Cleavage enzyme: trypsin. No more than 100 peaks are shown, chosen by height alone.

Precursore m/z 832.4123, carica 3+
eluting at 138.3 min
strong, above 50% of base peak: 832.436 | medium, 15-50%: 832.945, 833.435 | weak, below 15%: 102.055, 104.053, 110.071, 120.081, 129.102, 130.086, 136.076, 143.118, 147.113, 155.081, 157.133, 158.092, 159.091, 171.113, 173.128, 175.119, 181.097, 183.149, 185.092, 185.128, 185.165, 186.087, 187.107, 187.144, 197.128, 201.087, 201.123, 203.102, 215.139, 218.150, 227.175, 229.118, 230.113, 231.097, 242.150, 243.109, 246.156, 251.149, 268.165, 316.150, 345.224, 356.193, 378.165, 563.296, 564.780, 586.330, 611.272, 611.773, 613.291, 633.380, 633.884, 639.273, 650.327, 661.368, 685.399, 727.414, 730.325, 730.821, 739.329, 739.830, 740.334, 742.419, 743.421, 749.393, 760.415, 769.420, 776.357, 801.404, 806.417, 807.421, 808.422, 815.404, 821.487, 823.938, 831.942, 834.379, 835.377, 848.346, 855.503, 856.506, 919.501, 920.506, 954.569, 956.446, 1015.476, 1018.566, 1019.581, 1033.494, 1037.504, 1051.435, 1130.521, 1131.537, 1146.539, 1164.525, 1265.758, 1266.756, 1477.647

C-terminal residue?
Arginine, symbol R.

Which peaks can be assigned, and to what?
ion	m/z
y8+	806.417
y9+	919.501
y8-CH4SO+	742.419
y9-CH4SO+	855.503
Y immonium	136.076
y1+	175.119
a2+	173.128
y6+	650.327
y8+ 13C	807.421
b2+	201.123
y9+ 13C	920.506
y9-CH4SO+ 13C	856.506
y8-CH4SO+ 13C	743.421
y6-CH4SO+	586.330
y2+	246.156
y7+	749.393
y10+	1018.566
y5+	563.296
b3+	316.150
y1-NH3+	158.092
int LGAN	356.193
int GAN	243.109
b15+	1477.647
y3+	345.224
int LGA	242.150
M immonium	104.053
y7-CH4SO+	685.399
E immonium	102.055
y10-CH4SO+	954.569
b10+	1051.435
b8-NH3+	848.346
b11+	1164.525
y8+ 13C2	808.422

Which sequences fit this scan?
SLDGTNNYGELGANAVLGVSM(ox)AVAR, probability 98%